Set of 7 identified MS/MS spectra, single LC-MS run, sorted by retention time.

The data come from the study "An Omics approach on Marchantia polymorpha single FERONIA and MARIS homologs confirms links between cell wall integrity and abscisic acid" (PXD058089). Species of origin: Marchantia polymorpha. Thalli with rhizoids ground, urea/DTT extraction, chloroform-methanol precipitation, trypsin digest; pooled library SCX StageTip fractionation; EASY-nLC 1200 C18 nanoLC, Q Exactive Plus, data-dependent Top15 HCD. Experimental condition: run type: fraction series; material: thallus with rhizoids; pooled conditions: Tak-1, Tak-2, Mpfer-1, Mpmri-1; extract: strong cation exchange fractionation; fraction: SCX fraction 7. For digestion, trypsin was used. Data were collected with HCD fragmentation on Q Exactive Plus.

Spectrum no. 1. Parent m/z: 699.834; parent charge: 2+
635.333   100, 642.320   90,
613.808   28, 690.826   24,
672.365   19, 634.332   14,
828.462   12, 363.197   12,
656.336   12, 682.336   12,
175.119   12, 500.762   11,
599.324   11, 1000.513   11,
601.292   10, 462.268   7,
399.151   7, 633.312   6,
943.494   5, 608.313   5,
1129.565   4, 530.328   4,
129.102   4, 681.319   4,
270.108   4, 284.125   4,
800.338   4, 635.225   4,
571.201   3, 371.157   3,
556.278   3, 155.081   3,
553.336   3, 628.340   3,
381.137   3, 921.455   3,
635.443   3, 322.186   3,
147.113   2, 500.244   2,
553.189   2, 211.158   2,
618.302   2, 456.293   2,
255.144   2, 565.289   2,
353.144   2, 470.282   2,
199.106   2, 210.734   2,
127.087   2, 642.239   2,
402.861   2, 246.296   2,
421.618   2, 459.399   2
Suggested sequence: DGPEGDKTHVSTR (near certain, 99%)
Matched intensity: 54%
Bonds covered: 10 of 12
Taxon: Marchantia polymorpha
Peak annotations:
y1 175.119
y3 363.197
y4 462.268
y5 599.324
y7 828.462
y8 943.494
y9 1000.513
y9(2+) 500.762
y10 1129.565
y10(2+) 565.289
y11(2+) 613.808
y12(2+) 642.320
b3 270.108
b4 399.151
b6 571.201
b8 800.338
y10-H2O(2+) 556.278
y12-H2O(2+) 633.312
b4-H2O 381.137
b6-H2O 553.189
a4 371.157
prec-H2O(2+) 690.826
int. GP-CO 127.087
int. GP 155.081
int. GPE 284.125

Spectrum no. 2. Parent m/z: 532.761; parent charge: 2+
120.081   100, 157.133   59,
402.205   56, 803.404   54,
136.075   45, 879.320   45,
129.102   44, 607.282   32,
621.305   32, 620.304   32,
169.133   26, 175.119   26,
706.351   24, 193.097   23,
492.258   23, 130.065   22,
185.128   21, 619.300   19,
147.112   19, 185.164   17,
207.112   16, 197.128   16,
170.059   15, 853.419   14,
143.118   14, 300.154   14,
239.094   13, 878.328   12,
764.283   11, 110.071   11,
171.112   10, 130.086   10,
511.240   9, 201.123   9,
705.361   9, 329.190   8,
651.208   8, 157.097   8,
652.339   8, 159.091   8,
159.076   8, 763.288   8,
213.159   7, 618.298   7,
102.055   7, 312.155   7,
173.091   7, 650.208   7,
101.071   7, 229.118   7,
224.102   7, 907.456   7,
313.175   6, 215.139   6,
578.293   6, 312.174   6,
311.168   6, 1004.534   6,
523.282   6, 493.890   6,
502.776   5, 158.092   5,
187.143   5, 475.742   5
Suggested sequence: GGFPVDYGPR (near certain, 99%)
Matched intensity: 35%
Bonds covered: 7 of 9
Peak annotations:
y1 175.119
y3 329.190
y4 492.258
y5 607.282
y6 706.351
y7 803.404
y7(2+) 402.205
y8(2+) 475.742
y1-NH3 158.092
int. PVD 312.155
Imm-F 120.081
Imm-Y 136.075

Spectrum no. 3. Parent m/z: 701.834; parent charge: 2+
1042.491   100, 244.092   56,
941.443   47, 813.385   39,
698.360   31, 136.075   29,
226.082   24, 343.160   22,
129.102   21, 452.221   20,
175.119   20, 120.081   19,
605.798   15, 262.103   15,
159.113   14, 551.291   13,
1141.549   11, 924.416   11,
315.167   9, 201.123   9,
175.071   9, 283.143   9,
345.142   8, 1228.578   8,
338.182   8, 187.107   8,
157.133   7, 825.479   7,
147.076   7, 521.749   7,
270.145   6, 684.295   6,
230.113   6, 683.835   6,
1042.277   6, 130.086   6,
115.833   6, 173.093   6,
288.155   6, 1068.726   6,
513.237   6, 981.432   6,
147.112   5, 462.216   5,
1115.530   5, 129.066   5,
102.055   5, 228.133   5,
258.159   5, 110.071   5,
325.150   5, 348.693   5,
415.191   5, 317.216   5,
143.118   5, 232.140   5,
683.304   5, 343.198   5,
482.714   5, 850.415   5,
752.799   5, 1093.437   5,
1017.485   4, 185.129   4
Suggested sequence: SSSVTQDFVNYR (near certain, 99%)
Matched intensity: 70%
Bonds covered: 10 of 11
Peak annotations:
y1 175.119
y2 338.182
y3 452.221
y4 551.291
y5 698.360
y6 813.385
y7 941.443
y8 1042.491
y8(2+) 521.749
y9 1141.549
b2 175.071
b3 262.103
b5 462.216
y7-NH3 924.416
y8-NH3(2+) 513.237
y10-H2O(2+) 605.798
b3-H2O 244.092
b4-H2O 343.160
a2 147.076
int. SV-CO 159.113
int. SV 187.107
int. VT 201.123
int. TQ 230.113
int. SVT-H2O 270.145
int. SVT 288.155
int. TQD 345.142
Imm-F 120.081
Imm-Y 136.075

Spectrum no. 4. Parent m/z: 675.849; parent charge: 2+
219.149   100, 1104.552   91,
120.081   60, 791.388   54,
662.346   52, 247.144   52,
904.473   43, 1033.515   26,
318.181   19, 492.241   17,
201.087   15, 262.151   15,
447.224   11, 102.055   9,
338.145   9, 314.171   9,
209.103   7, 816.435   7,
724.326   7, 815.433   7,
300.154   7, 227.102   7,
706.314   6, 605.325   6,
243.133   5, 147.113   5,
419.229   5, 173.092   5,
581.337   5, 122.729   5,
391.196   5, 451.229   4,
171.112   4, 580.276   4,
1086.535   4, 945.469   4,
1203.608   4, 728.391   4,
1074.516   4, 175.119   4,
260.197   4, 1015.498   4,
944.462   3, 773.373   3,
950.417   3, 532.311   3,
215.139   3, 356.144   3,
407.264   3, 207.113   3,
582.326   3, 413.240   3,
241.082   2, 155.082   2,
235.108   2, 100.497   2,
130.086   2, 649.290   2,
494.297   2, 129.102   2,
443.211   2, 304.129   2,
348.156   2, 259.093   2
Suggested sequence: FVAELEGITESR (near certain, 99%)
Matched intensity: 82%
Bonds covered: 10 of 11
Peak annotations:
y1 175.119
y2 262.151
y3 391.196
y4 492.241
y5 605.325
y6 662.346
y7 791.388
y8 904.473
y9 1033.515
y10 1104.552
b2 247.144
b3 318.181
b4 447.224
y7-H2O 773.373
y9-H2O 1015.498
y10-H2O 1086.535
a2 219.149
a4 419.229
int. VA 171.112
int. AE-CO 173.092
int. AE 201.087
int. IT 215.139
int. EL 243.133
int. VAE 300.154
int. AEL 314.171
int. VAEL 413.240
int. AELE 443.211
Imm-E 102.055
Imm-F 120.081

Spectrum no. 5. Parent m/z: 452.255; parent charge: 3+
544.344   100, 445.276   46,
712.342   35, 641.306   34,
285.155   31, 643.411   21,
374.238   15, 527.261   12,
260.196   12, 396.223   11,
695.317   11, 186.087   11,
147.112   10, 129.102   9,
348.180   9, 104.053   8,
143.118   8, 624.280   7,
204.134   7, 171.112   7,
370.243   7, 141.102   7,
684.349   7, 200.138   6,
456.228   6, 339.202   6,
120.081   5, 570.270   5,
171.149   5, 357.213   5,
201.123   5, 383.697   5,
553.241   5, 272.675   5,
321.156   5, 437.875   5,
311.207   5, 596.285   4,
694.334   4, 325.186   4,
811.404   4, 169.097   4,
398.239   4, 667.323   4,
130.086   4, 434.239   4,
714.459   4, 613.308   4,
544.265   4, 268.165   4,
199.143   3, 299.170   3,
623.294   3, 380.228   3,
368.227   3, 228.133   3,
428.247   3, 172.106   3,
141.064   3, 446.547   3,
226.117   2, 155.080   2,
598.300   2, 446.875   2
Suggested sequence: APGLGMNAVVANLK (near certain, 98%)
Matched intensity: 85%
Bonds covered: 12 of 13
Taxon: Marchantia polymorpha
Peak annotations:
y1 147.112
y2 260.196
y3 374.238
y4 445.276
y5 544.344
y5(2+) 272.675
y6 643.411
b2 169.097
b3 226.117
b4 339.202
b5 396.223
b6 527.261
b7 641.306
b8 712.342
b9 811.404
y1-H2O 129.102
y1-NH3 130.086
y3-NH3 357.213
y4-NH3 428.247
b7-H2O 623.294
b7-NH3 624.280
b8-H2O 694.334
b8-NH3 695.317
a2 141.102
a4 311.207
a5 368.227
a7 613.308
a8 684.349
int. GL-CO 143.118
int. PG 155.080
int. GL 171.112
int. VV-CO 171.149
int. NA 186.087
int. VV 199.143
int. NL-CO 200.138
int. NL 228.133
int. PGL 268.165
int. NAV 285.155
int. ANL 299.170
int. PGLG 325.186
int. VANL 398.239
int. PGLGM 456.228
int. PGLGMN 570.270
Imm-M 104.053

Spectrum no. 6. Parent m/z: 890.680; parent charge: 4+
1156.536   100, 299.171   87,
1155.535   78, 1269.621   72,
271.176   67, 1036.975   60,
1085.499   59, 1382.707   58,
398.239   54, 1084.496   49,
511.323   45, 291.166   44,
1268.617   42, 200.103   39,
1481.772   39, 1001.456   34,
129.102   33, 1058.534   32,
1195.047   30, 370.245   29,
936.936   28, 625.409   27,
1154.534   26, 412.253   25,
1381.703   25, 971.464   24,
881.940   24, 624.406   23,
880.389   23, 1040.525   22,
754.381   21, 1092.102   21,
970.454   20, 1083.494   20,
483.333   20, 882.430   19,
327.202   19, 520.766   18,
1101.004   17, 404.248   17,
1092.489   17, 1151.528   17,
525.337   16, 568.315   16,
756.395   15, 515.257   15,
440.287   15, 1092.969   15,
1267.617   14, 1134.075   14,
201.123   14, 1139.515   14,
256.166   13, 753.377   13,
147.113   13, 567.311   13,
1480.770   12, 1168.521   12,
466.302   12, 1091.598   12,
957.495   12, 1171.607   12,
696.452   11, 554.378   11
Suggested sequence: ISDVKDELGTISTQAELDEQTDAEKEEIMGHK (very likely, 90%)
Matched intensity: 19%
Bonds covered: 10 of 31
Peak annotations:
y1 147.113
y15(2+) 880.389
y16(2+) 936.936
y17(2+) 1001.456
y18(2+) 1036.975
y19(2+) 1101.004
y20(2+) 1151.528
b2 201.123
b9 957.495
b10 1058.534
y1-H2O 129.102
y19-NH3(2+) 1092.489
b10-H2O 1040.525
b10-H2O(2+) 520.766

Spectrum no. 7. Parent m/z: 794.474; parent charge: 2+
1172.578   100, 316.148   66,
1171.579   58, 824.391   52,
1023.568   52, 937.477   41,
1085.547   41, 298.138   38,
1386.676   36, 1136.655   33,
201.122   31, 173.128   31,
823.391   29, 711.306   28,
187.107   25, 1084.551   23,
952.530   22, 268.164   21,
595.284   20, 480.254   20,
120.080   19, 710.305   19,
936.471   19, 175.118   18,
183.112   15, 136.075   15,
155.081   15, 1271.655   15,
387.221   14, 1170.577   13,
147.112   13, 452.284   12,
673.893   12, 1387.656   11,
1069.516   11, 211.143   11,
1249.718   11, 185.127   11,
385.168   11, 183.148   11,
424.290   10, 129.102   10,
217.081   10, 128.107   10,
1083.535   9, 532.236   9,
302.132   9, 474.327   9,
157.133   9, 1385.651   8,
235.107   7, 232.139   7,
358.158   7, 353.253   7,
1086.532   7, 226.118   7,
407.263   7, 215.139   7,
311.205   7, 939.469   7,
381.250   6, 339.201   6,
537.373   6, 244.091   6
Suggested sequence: LAGPLLADTYVTLLK (near certain, 99%)
Matched intensity: 18%
Bonds covered: 8 of 14
Taxon: Marchantia polymorpha
Peak annotations:
y1 147.112
y4 474.327
y8 952.530
y9 1023.568
y10 1136.655
y12(2+) 673.893
b2 185.127
b4 339.201
b5 452.284
y1-H2O 129.102
a2 157.133
a4 311.205
a5 424.290
Imm-Y 136.075
Further peaks fit a co-eluting peptide: VTDVSFILDDFTGR, 2+, precursor 792.90. Ions: y1 175.118, b2 201.122, y2 232.139, b3 316.148, y4 480.254, y5 595.284, y6 710.305, y7 823.391, y8 936.471, y9 1083.535, y10 1170.577